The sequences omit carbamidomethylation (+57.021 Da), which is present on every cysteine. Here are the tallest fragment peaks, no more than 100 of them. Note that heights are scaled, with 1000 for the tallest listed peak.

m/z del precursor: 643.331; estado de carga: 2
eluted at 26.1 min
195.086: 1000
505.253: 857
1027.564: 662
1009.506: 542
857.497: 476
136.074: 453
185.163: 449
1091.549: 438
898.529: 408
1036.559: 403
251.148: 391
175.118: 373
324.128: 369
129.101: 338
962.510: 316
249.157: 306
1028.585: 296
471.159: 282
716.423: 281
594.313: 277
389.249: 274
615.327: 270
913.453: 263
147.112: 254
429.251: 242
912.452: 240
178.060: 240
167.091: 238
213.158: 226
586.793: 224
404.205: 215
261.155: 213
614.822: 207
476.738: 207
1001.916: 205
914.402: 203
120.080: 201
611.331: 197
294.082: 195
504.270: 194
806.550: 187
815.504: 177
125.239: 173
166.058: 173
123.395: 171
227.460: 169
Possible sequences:
1. GHEM(+15.99)VVIDTLR	almost certain
Modifications: oxidation on M4
Molecular formula: C54H92N16O18S
Calculated mass: 1284.6496 Da
Share of listed intensity explained: 39%
Cleavages seen: 8 of 10
Precursor neutral mass: 1284.647 Da
Order taken from the database: V6-I7, T9-L10
Peak annotations: a2 (167.091); y1 (175.118); b2 (195.086); b3 (324.128); y3 (389.249); b4 (471.159); y4 (504.270); precursor-CH4SO²⁺ (611.331); y10²⁺ (614.822); y10²⁺ 13C (615.327); y6 (716.423); y7 (815.504); y8-CH4SO (898.529); y8 (962.510); y9-CH4SO (1027.564); y9 (1091.549)

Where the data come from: Peptides were produced with trypsin as the protease. Tandem mass spectra were obtained on Orbitrap Exploris 480 by means of HCD fragmentation.